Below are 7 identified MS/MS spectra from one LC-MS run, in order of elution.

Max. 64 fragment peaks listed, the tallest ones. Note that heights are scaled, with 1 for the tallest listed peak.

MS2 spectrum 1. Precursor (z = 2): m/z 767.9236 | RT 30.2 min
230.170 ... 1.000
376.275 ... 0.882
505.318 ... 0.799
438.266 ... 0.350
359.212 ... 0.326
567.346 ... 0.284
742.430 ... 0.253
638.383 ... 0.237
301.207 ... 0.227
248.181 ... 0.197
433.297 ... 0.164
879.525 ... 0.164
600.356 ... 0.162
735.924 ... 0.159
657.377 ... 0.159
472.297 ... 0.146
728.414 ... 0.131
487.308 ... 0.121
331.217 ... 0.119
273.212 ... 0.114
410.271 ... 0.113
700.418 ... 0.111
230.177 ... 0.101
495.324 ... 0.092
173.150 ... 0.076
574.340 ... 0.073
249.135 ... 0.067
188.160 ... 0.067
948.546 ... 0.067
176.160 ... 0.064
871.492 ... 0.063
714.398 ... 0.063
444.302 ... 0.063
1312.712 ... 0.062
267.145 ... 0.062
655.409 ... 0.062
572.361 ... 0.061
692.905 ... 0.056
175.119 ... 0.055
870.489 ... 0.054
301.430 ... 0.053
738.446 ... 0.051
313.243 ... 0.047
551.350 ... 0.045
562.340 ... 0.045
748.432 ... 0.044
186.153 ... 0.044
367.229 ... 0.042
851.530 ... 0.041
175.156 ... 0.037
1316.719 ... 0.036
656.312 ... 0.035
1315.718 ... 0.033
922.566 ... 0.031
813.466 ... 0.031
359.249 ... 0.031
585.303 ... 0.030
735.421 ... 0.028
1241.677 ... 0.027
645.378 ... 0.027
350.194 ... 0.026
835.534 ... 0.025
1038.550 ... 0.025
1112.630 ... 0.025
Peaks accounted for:
y1	376.275
y2	433.297
y3	562.340
b1	359.212
b2	472.297
b3	600.356
b4	657.377
b5	728.414
y1-NH3	359.249
y4-CH4SO	645.378
y5-CH4SO	742.430
y6-CH4SO	813.466
y7-CH4SO	870.489
a1	331.217
a2	444.302
a3	572.361
a5	700.418
precursor-CH4SO^2+	735.421
whole tag	230.170
precursor-CH4SO^2+ isotope	735.924
y7-CH4SO isotope	871.492
Ranked matches:
1. (tmt)-ELQGAPM(ox)EGK(tmt) isolated at M+1 [probable, 85%]
2. (tmt)-ELQGAP(ox)MEGK(tmt) isolated at M+1 [unlikely, 10%]
Positional isomers that this scan does not fully resolve.
Protein's organism: Mus musculus

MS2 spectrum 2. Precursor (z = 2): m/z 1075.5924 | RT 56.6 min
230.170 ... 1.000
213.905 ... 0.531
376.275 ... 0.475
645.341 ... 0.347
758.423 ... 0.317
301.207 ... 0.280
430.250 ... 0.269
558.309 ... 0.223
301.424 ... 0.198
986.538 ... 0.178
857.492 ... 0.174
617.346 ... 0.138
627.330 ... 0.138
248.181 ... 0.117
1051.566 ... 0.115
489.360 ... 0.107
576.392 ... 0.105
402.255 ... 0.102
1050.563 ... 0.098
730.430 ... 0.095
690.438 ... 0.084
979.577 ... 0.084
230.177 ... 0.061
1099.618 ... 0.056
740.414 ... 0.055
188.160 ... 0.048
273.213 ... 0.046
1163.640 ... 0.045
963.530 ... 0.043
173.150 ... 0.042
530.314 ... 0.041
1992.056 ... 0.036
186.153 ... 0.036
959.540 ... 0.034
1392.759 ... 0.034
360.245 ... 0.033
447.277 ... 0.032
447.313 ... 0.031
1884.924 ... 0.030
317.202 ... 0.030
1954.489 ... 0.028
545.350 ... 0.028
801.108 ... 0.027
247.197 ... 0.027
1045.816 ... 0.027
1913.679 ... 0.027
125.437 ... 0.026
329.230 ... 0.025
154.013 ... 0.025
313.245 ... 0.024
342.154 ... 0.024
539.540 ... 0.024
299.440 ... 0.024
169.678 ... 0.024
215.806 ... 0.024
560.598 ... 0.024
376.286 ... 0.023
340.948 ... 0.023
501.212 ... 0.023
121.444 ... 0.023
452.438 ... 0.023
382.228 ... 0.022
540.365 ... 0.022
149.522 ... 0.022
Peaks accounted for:
y1	376.275
y2	489.360
y3	576.392
y4	690.438
y7	963.530
y8	1050.563
y9	1163.640
b1	301.207
b2	430.250
b3	558.309
b4	645.341
b5	758.423
b6	857.492
b7	986.538
b8	1099.618
b4-H2O	627.330
b5-H2O	740.414
a1	273.213
a2	402.255
a3	530.314
a4	617.346
a5	730.430
whole tag	230.170
y8 isotope	1051.566
Ranked matches:
1. (tmt)-AEQSIVELSGSENSLK(tmt) isolated at M+1 [confident, 99%]
Protein's organism: Mus musculus

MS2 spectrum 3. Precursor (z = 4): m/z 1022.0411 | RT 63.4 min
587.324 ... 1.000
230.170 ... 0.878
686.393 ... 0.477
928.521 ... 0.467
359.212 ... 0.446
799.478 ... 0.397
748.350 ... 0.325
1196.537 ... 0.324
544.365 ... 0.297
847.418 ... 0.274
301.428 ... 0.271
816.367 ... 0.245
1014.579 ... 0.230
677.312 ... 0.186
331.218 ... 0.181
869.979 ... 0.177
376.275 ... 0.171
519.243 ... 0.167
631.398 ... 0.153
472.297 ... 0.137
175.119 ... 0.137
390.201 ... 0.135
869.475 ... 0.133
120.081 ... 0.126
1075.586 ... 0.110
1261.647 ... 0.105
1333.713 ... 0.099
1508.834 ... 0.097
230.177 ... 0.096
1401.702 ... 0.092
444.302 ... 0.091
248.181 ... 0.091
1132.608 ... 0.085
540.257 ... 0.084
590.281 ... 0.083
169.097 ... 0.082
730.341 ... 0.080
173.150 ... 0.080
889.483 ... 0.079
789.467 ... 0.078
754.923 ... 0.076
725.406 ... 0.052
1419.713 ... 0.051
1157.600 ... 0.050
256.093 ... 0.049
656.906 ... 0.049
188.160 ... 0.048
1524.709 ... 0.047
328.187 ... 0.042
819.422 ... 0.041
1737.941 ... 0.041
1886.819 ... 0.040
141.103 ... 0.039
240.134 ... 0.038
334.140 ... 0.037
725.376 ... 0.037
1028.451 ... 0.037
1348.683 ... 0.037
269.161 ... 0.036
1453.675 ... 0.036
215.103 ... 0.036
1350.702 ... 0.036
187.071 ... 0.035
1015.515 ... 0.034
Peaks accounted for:
y1	376.275
y3	544.365
y4	631.398
y6	789.467
y8	1014.579
y13	1508.834
y13^2+	754.923
y16	1737.941
y16^2+	869.475
b1	359.212
b2	472.297
b3	587.324
b4	686.393
b5	799.478
b6	928.521
b7	1075.586
b8	1132.608
b9	1261.647
b10	1348.683
b11	1419.713
b11-H2O	1401.702
a1	331.218
a2	444.302
AP-CO internal	141.103
AP internal	169.097
GE internal	187.071
DV internal	215.103
APA internal	240.134
IDV internal	328.187
EFG internal	334.140
LEF internal	390.201
Imm-F	120.081
whole tag	230.170
y16^2+ isotope	869.979
Ranked matches:
1. (tmt)-EIDVLEFGESAPAASK(tmt)EN(deam)SAAPSPGRPQSASPAK(tmt) isolated at M+1 [probable, 85%]
2. (tmt)-EIDVLEFGESAPAASK(tmt)ENSAAPSPGRPQSASPAK(tmt) isolated at M+2 [unlikely, 5%]
A deamidated peptide is hard to tell from a heavier isotope of the unmodified one.
Protein's organism: Mus musculus

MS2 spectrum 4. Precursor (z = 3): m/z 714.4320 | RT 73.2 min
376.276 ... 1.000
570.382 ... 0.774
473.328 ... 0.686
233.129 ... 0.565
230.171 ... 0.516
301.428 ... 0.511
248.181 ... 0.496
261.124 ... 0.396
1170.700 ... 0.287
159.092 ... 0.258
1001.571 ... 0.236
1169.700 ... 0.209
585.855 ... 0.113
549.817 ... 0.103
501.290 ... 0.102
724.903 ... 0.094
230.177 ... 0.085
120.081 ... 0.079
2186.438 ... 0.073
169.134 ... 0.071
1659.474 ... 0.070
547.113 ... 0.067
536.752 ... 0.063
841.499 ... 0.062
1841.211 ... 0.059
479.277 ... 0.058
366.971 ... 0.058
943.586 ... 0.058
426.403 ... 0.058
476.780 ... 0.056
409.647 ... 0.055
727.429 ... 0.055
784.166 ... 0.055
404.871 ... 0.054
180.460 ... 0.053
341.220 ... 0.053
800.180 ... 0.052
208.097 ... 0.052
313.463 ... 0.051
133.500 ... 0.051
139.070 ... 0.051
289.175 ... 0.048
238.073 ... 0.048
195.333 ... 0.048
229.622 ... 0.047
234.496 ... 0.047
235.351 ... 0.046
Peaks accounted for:
y1	376.276
y2	473.328
y6	943.586
b7	1001.571
b7^2+	501.290
b8^2+	549.817
Imm-W	159.092
whole tag	230.171
Ranked matches:
1. (tmt)-RALSTWGPVPYLPPK(tmt) isolated at M+1 [probable, 85%]
Protein's organism: Mus musculus

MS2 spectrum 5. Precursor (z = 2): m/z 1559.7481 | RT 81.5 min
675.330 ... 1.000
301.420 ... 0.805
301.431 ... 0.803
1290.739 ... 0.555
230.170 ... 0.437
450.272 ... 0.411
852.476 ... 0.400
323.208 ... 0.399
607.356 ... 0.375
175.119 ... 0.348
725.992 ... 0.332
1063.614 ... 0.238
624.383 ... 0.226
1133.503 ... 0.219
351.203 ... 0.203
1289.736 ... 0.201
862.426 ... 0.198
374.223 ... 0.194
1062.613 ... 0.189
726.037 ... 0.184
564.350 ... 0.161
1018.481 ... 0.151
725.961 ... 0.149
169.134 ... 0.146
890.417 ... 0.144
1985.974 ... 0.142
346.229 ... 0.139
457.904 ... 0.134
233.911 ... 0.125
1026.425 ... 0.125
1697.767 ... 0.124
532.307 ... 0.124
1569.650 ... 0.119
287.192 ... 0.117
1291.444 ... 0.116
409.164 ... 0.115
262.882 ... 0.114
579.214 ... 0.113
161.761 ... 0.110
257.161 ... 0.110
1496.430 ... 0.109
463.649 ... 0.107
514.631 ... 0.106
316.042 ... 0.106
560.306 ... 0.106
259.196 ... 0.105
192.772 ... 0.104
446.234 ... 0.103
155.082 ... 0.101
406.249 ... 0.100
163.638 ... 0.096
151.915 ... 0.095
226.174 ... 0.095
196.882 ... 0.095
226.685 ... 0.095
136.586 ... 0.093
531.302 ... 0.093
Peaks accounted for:
y1	175.119
y6	624.383
y8	852.476
y10	1062.613
y13	1289.736
b1	287.192
b2	374.223
b3	560.306
b4	675.330
b6	890.417
b7	1018.481
b8	1133.503
y2-NH3	257.161
y6-NH3	607.356
a1	259.196
a2	346.229
a3	532.307
a6	862.426
PGPV internal	351.203
PGPVV internal	450.272
whole tag	230.170
y10 isotope	1063.614
y13 isotope	1290.739
Ranked matches:
1. (tmt)-GSWDSQQDGSGYESDGAVPLPMPGPVVR isolated at M+1 [probable, 90%]
Protein's organism: Mus musculus

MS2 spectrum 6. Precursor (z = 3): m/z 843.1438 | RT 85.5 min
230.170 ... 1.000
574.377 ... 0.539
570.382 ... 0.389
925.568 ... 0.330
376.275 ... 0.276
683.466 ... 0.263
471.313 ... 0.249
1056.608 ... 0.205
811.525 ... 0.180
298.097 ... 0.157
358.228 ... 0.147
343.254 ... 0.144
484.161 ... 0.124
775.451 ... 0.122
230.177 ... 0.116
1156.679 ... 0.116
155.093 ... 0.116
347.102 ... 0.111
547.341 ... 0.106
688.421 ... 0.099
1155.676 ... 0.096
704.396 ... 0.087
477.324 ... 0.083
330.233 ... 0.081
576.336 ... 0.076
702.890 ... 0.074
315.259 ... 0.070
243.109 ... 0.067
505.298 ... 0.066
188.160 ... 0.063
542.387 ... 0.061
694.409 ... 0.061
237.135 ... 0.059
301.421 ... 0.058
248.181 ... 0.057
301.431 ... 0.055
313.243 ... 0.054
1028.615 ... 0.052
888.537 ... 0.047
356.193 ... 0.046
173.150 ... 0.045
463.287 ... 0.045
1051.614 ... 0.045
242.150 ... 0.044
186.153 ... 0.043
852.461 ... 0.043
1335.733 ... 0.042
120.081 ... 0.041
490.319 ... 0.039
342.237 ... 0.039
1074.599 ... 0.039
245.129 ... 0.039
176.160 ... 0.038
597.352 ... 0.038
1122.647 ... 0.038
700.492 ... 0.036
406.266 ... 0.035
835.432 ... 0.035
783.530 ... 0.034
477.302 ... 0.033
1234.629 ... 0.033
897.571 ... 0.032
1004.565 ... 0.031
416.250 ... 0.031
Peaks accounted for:
y1	376.275
y2	490.319
y3	547.341
y4	694.409
y7	1051.614
y8	1122.647
b1	358.228
b2	505.298
b3	576.336
b4	704.396
b5	835.432
b8^2+	702.890
a1	330.233
a2	477.302
Imm-F	120.081
whole tag	230.170
Ranked matches:
1. (tmt)-QFAQMK(tmt)PDAPFLFGNK(tmt) isolated at M+1 [confident, 99%]
Protein's organism: Mus musculus

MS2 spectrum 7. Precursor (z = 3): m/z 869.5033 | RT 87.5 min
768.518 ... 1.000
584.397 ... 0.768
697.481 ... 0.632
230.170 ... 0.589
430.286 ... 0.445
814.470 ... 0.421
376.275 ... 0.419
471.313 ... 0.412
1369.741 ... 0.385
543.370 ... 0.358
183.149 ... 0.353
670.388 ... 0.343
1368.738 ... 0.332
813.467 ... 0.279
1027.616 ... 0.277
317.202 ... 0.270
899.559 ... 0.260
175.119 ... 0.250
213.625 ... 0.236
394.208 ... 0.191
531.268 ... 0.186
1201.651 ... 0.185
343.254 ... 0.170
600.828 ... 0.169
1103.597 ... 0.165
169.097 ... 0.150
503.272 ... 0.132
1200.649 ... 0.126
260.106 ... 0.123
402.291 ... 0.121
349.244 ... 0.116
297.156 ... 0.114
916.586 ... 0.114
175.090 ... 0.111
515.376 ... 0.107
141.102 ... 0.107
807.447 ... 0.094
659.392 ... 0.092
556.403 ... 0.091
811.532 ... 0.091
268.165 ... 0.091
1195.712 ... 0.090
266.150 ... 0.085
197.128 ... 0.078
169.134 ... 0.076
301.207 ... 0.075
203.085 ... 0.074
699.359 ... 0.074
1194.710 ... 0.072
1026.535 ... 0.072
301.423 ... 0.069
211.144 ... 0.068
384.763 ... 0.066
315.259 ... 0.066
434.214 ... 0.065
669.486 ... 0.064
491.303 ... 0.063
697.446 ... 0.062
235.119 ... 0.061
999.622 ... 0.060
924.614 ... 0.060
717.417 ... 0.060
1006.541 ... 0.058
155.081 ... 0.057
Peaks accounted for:
y1	175.119
y6	670.388
y7	807.447
y9	1006.541
y10	1103.597
y11	1200.649
y11^2+	600.828
y13	1368.738
b1	343.254
b2	471.313
b3	584.397
b4	697.481
b5	768.518
b6	899.559
b7	1027.616
a1	315.259
a3	556.403
a4	669.486
a7	999.622
PA-CO internal	141.102
PA internal	169.097
PV-CO internal	169.134
AM-CO internal	175.090
PI-CO internal	183.149
PV internal	197.128
AM internal	203.085
PI internal	211.144
HP internal	235.119
MQ internal	260.106
PAP internal	266.150
PAQ internal	297.156
PPAQ internal	394.208
PAQH internal	434.214
PPAQH internal	531.268
whole tag	230.170
y11 isotope	1201.651
y13 isotope	1369.741
Ranked matches:
1. (tmt)-IQLIAMQPIPAPPAQHPVLADR isolated at M+1 [confident, 99%]

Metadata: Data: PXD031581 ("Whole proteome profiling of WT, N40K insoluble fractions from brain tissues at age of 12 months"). Source species: Mus musculus. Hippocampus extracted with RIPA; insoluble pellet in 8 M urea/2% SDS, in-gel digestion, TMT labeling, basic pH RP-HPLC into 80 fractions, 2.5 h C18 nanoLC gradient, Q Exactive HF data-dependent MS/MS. Protein cleavage by trypsin. Acquisition details: instrument Q Exactive HF, fragmentation HCD.